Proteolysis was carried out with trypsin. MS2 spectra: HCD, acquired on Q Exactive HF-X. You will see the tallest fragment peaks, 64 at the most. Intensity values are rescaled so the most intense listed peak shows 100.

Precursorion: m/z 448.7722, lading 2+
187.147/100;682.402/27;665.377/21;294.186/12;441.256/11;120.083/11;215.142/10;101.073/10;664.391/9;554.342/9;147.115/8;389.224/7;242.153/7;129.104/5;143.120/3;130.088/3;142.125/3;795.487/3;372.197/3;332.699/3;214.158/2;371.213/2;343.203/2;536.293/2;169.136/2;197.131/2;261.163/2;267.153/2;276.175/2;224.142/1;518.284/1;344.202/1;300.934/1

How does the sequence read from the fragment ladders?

The uncharged mass of the precursor at m/z 448.7722 (2+) is 895.530 Da.

The y-ion series, read from the C-terminus, with a start of 19.018 (water plus a proton):
y1 147.115: +128.097 = K
y2 294.186: +147.071 = F
y3 441.256: +147.070 = F
y4 554.342: +113.086 = L/I
y5 682.402: +128.060 = Q
y6 795.487: +113.085 = L/I
From the final y ion to the whole peptide (MH+): 101.05 = T

The b ions, taken from the N-terminus, build up from a proton (1.007):
b2 215.142: +214.135 = a gap consistent with L/I + T
b3 343.203: +128.061 = Q

Record: peptide TIQLFFK, matched; mass 895.517 Da, calculated. These steps cannot tell L from I.

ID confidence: near certain
What each peak is: {"187.147": "a2", "682.402": "y5", "665.377": "y5-NH3", "294.186": "y2", "441.256": "y3", "120.083": "Imm-F", "215.142": "b2", "101.073": "Imm-Q", "554.342": "y4", "147.115": "y1", "389.224": "internal-QLF", "242.153": "internal-IQ", "129.104": "y1-H2O", "130.088": "y1-NH3", "795.487": "y6", "214.158": "internal-IQ-CO", "343.203": "b3", "536.293": "internal-QLFF", "197.131": "b2-H2O", "261.163": "internal-LF", "276.175": "y2-H2O"}